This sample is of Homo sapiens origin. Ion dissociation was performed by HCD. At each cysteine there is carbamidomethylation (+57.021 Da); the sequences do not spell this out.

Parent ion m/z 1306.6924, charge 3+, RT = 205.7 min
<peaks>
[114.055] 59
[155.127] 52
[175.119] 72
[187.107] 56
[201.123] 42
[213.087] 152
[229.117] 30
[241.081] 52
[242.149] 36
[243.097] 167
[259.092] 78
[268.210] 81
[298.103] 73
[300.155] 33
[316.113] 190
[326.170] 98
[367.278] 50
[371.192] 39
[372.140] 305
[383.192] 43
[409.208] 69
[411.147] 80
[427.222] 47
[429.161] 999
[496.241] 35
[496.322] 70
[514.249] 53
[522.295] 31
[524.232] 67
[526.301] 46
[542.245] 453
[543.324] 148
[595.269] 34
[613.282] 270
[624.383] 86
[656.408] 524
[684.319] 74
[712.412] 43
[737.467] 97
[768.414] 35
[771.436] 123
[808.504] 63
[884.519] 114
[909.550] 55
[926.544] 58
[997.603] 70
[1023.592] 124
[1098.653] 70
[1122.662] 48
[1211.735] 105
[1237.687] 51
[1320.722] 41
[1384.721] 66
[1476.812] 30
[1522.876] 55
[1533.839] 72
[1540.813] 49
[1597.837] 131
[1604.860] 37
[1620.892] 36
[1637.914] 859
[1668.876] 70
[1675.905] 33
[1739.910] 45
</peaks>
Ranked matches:
1) N(deam)AIAGEGMGISHELITLEISSRDVPDLTLIDLPGITR | 0.90
Elemental formula: C170H285N45O58S
Monoisotopic mass: 3917.0456 Da
Precursor error: +2.5 ppm
Cleavages seen: 13 of 36
Protein: Interferon-induced GTP-binding protein Mx1 (MX1, P20591)
Residues whose order the peaks leave open: N1-I3, G5-R22, P25-D26, P33-T36
Identified fragments: y(1) (175.119), y(5) (543.324), y(6) (656.408), y(7) (771.436), y(8) (884.519), y(9) (997.603), y(10) (1098.653), y(11) (1211.735), y(13)^2+ (712.412), y(14) (1522.876), y(15) (1637.914), b(3) (300.155), b(4) (371.192), y(5)-NH3 (526.301), y(15)-NH3 (1620.892), int IAG (242.149), int PDL (326.170), int DLPG (383.192), int PDLT (427.222)